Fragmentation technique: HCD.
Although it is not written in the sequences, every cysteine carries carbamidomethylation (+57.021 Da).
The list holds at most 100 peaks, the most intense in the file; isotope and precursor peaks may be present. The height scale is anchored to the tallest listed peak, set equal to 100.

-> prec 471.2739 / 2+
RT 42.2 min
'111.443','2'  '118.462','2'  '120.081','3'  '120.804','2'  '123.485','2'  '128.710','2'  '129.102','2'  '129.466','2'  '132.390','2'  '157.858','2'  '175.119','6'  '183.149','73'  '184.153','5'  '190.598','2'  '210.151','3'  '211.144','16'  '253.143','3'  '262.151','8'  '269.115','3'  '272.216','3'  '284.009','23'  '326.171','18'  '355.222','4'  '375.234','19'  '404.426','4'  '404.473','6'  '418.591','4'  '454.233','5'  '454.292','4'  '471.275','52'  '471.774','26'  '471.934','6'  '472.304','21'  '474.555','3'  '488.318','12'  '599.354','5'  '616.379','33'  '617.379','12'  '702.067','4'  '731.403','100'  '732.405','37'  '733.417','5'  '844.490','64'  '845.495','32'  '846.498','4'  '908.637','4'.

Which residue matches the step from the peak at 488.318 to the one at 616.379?
The distance between the peaks is 128.061, which fits the residue mass of glutamine (Q), 128.059.

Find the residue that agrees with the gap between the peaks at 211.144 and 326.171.
The match is aspartate (D): gap 115.027, residue mass 115.027.

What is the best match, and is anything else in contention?
PLDQLISR
Reliability: confident, 99%
Other possibilities: n/a

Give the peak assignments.
175.119 (y1) | 262.151 (y2) | 375.234 (y3) | 488.318 (y4) | 616.379 (y5) | 731.403 (y6) | 844.490 (y7) | 211.144 (b2) | 326.171 (b3) | 454.233 (b4) | 599.354 (y5-NH3) | 183.149 (a2) | 471.275 (prec 2+) | 184.153 (a2 M+1) | 471.774 (prec 2+ M+1) | 617.379 (y5 M+1) | 732.405 (y6 M+1) | 845.495 (y7 M+1) | 846.498 (y7 M+2)

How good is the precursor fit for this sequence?
From the calculated m/z, 471.2744, an error of -1.0 ppm follows.

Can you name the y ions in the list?
y1, y2, y3, y4, y5, y6 and y7.

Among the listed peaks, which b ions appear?
b2, b3 and b4.

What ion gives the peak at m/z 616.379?
m/z 616.379 corresponds to y5, i.e. the last 5 residues (QLISR), charge 1+.